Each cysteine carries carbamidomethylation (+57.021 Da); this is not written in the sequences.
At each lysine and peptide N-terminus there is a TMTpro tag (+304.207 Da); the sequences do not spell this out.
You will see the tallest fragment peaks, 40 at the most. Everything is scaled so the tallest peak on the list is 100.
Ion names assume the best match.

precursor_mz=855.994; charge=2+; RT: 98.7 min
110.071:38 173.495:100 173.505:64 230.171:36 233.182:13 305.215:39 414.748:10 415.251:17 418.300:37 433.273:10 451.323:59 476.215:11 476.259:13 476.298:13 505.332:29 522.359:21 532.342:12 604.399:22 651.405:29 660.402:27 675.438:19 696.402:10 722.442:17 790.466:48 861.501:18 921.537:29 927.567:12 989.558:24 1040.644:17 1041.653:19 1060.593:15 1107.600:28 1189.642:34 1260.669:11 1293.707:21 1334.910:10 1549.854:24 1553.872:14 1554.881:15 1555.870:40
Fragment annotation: y1 = 451.323, y2 = 522.359, y3 = 651.405, y4 = 722.442, y6 = 921.537, y8 = 1107.600, y10 = 1293.707, b1 = 418.300, b2 = 505.332, b3 = 604.399, b4 = 675.438, b5 = 790.466, b6 = 861.501, b7 = 989.558, b8 = 1060.593, b9 = 1189.642, b10 = 1260.669, whole tag = 305.215
Ranking:
1. LSVADAQAEAK 99%
Backbone bonds with an ion: 10 of 10 | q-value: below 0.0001 | Source protein: Stalled ribosome sensor GCN1 (Gcn1, E9PVA8) | Position in protein: 499-509 | Order taken from the database: none

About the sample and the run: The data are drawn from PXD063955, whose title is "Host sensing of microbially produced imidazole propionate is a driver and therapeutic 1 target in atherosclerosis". Sample: Mus musculus. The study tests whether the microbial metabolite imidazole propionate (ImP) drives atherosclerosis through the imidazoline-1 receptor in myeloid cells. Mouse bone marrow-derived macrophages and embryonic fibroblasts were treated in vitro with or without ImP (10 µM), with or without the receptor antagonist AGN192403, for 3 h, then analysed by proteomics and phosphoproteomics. Cleavage enzyme: trypsin. MS/MS on Orbitrap Fusion, fragmentation by HCD.